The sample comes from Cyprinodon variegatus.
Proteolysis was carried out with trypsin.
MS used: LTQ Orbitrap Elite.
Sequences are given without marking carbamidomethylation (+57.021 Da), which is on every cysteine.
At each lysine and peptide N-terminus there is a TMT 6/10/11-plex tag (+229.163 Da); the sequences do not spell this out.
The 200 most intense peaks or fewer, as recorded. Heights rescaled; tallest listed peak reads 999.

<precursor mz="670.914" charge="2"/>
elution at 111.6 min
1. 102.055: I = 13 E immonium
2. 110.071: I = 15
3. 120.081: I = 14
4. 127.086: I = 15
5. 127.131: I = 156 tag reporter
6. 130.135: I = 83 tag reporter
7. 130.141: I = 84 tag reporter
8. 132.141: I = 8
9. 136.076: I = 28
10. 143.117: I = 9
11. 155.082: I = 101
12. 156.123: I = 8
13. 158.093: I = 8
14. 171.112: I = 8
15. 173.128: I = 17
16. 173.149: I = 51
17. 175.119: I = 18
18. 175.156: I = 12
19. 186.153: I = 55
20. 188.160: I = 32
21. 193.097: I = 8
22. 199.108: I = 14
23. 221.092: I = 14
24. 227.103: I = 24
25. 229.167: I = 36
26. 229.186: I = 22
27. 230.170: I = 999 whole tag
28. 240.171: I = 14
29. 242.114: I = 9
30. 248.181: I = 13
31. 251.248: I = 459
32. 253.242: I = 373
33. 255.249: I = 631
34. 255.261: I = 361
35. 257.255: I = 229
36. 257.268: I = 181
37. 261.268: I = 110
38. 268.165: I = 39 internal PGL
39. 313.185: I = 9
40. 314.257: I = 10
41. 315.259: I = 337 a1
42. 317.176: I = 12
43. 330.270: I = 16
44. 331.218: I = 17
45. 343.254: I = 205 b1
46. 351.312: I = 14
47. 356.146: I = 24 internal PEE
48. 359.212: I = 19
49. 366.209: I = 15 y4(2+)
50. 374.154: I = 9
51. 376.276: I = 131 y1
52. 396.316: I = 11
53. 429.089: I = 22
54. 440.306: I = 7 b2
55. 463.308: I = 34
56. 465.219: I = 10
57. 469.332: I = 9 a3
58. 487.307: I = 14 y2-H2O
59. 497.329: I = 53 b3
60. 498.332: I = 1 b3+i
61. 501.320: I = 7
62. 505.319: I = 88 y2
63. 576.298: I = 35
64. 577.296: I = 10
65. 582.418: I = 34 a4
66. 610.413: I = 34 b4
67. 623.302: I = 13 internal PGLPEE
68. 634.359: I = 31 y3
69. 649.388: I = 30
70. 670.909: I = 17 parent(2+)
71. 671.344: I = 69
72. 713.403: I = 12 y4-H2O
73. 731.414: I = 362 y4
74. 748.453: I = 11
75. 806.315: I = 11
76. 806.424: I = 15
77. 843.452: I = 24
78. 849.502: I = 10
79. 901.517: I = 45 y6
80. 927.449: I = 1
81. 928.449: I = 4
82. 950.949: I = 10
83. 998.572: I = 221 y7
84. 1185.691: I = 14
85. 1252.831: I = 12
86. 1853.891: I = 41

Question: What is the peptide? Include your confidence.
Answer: IPGLPEEK (confident)

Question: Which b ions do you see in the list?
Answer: b1, b2, b3 and b4.

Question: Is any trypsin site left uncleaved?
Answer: Zero missed sites.

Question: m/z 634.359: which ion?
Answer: m/z: 634.359 | Ion: y3 | Description: the last 3 residues (EEK), charge 1+

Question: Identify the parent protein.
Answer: Aldehyde oxidase 6 (A0A3Q2DJQ9), residues 322 to 329; number of other genes with the same peptide: 2.